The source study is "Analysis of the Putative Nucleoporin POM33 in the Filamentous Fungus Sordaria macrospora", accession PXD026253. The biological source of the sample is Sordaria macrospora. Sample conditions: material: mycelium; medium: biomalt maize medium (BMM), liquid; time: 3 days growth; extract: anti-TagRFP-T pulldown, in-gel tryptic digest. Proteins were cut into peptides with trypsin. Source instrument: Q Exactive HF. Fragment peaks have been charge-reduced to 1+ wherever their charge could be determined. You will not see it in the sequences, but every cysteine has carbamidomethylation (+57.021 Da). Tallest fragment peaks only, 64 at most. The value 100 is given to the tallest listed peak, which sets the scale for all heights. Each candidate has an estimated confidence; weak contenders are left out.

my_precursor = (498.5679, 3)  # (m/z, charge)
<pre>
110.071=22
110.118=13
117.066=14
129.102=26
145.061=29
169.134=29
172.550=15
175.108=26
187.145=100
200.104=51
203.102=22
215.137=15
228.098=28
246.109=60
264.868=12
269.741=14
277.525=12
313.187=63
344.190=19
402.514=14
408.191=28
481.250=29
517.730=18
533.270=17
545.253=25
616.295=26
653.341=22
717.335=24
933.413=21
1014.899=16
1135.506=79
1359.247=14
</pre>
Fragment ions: 408.19 is y3 +NM(ox)K, 545.25 is y4 +H, 616.30 is y5 +A, 717.34 is y6 +T, 933.41 is y8 +SE, 517.73 is y9++ +T, 1135.51 is y10 +T, 145.06 is b2 +SG, 246.11 is b3 +T, 129.10 is y1-H2O, 481.25 is y4-CH4SO, 653.34 is y6-CH4SO, 228.10 is b3-H2O, 117.07 is a2, 175.11 is internal-TT-CO, 187.15 is internal-TL-CO, 203.10 is internal-TT, 215.14 is internal-TL, 110.07 is immonium H
Top candidate: SGTLTTSETAHNM(ox)K (firm, 99%)
Modified residues: oxidation on M13
Molecular formula: C59H100N18O25S
Bonds covered: 9 of 13
Protein: Elongation factor 2 (SMACR_00852, A0A8S9A7J5)
Taxon: Sordaria macrospora
Neutral mass: 1492.682 Da